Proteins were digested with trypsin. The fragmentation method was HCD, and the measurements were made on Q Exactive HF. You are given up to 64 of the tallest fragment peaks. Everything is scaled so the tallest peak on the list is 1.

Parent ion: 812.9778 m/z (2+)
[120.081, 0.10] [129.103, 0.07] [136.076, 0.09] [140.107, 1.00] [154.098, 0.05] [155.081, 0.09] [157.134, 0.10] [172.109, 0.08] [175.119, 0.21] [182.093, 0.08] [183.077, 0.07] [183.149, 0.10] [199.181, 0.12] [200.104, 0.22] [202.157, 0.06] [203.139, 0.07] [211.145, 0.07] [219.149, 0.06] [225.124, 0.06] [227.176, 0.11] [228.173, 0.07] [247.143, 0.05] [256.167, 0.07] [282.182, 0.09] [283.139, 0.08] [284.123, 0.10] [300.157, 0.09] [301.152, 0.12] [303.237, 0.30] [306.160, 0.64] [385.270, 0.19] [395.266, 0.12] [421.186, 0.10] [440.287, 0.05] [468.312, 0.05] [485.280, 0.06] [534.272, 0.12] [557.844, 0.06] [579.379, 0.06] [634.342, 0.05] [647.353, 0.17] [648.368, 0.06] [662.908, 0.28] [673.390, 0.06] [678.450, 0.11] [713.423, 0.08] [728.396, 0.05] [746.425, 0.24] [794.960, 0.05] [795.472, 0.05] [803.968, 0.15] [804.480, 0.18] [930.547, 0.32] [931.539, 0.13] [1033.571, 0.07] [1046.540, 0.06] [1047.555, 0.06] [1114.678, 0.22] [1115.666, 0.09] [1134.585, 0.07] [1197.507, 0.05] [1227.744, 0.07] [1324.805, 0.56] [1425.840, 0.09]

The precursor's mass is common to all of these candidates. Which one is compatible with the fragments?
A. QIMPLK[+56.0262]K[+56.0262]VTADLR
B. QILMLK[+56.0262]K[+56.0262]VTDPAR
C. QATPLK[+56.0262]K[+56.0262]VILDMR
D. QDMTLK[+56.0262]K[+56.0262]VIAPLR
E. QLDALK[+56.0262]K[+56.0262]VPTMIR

Candidate C. The number of matched b and y ions is 1 for A, 1 for B, 16 for C, 1 for D and 1 for E.

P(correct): 90%
Matched peaks: a2 172.109, y1 175.119, b2-18 182.093, b2-17 183.077, internal PL-28 183.149, internal IL-28 199.181, b2 200.104, internal PL 211.145, internal IL 227.176, b3-18 283.139, b3-17 284.123, b3 301.152, y2 306.160, internal PLK[+56.0262] 395.266, y3 421.186, y4 534.272, y8^2 557.844, y5 647.353, y10^2 662.908, y11^2 713.423, y6 746.425, precursor-18^2 803.968, y7 930.547, y8 1114.678, y9 1227.744, y10 1324.805, y11 1425.840